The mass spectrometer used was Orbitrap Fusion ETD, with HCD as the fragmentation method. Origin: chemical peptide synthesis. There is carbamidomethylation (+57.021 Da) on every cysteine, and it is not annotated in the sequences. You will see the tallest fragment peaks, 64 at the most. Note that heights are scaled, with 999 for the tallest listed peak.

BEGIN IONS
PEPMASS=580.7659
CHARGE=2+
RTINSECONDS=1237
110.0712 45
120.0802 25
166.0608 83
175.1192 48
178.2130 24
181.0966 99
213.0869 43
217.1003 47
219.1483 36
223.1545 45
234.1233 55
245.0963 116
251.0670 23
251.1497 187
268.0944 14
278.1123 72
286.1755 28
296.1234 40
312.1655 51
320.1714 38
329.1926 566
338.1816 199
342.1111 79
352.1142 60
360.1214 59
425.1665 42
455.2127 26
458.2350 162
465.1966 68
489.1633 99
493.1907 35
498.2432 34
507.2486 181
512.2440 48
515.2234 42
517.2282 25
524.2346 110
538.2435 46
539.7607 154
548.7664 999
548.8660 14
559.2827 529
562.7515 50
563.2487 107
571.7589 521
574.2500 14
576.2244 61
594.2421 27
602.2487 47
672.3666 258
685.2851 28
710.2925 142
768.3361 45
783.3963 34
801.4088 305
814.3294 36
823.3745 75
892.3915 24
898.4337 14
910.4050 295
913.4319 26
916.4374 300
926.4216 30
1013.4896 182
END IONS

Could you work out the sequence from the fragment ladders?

Neutral precursor mass: 1159.517 Da, from m/z 580.7659 at charge 2+.

y ladder as read from the C-terminus, with water plus a proton (19.018) as the base:
y1 175.1192: +156.1014 = R
y3 329.1926: +154.0734 = a gap that could be G + P
y4 458.2350: +129.0424 = E
y5 559.2827: +101.0477 = T
y6 672.3666: +113.0839 = L/I
y7 801.4088: +129.0422 = E
y8 916.4374: +115.0286 = D
y9 1013.4896: +97.0522 = P
From: last y ion; to: whole peptide (MH+); difference: 147.03 = M(+15.99)

b ladder as read from the N-terminus, with a proton (1.007) as the base:
b2 245.0963: +244.0890 = a gap that could be D + E, or M(+15.99) + P
b3 360.1214: +115.0251 = D
b4 489.1633: +129.0419 = E
b5 602.2487: +113.0854 = L/I

These singly charged ions give only part of the sequence: M(+15.99)PDELTE<gap 154.0734>R. L stands for leucine or isoleucine, which have the same mass.

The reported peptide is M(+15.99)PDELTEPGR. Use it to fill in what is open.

The gap of 154.0734 is PG, calculated 154.074.
The whole peptide comes to 1159.518 Da, against 1159.517 measured.

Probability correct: 0.99
Interpreted peaks:
m/z 175.1192: y1
m/z 181.0966: b2-CH4SO
m/z 213.0869: internal PD
m/z 217.1003: a2
m/z 245.0963: b2
m/z 296.1234: b3-CH4SO
m/z 312.1655: y3-NH3
m/z 329.1926: y3
m/z 342.1111: b3-H2O
m/z 360.1214: b3
m/z 425.1665: b4-CH4SO
m/z 455.2127: internal PDEL
m/z 458.2350: y4
m/z 489.1633: b4
m/z 498.2432: y9-H2O(2+)
m/z 507.2486: y9(2+)
m/z 538.2435: b5-CH4SO
m/z 548.7664: precursor-CH4SO(2+)
m/z 559.2827: y5
m/z 571.7589: precursor-H2O(2+)
m/z 574.2500: a5
m/z 602.2487: b5
m/z 672.3666: y6
m/z 685.2851: b6-H2O
m/z 768.3361: b7-CH4SO
m/z 783.3963: y7-H2O
m/z 801.4088: y7
m/z 814.3294: b7-H2O
m/z 898.4337: y8-H2O
m/z 916.4374: y8
m/z 1013.4896: y9